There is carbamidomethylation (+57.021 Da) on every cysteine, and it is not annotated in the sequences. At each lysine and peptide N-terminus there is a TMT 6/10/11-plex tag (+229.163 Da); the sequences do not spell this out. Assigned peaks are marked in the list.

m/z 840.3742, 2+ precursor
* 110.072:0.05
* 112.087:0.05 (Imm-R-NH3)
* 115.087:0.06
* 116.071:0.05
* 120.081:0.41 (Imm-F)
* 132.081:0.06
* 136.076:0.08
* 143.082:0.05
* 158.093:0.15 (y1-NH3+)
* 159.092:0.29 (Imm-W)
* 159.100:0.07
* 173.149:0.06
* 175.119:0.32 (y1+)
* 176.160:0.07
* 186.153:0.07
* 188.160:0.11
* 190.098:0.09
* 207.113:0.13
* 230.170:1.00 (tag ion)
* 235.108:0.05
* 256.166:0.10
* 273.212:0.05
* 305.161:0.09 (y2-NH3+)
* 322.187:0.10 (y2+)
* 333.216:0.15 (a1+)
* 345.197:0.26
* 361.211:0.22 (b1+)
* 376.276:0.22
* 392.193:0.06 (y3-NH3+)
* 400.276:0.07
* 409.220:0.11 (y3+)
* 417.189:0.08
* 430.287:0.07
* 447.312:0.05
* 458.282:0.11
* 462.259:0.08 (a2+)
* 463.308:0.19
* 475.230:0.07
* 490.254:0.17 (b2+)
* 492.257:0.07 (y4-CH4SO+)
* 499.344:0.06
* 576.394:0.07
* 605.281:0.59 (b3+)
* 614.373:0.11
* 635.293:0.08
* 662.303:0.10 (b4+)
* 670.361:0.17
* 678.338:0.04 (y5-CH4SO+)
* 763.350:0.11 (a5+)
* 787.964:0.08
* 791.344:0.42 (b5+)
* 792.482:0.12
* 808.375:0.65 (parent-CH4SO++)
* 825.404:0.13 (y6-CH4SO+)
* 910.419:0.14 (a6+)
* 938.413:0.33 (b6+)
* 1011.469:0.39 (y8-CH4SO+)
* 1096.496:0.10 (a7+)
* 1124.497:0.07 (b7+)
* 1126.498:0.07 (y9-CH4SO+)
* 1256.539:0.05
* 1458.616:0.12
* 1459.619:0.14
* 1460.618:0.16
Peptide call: MEDGEFWM(+15.99)SFR
Certainty: confident, 99%
PTMs: oxidation on M8; Elemental formula: C72[13C]4H107N16[15N]O22S2; Mass error: +0.9 ppm; Intensity explained: 65%; Cleavages seen: 10 of 10; Neutral mass: 1678.734 Da; Order not fixed by the main ion series: none

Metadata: Species: Mus musculus. Conditions of this sample: strain: C57BL/6 background; material: tibialis anterior muscle; health: mixed: healthy and Duchenne muscular dystrophy models; multiplexed genotypes: wild type, mdx, mdx52 (3 mice each); fraction: IEF fraction 22. Enzyme: trypsin. Instrument and fragmentation method: Q Exactive, HCD.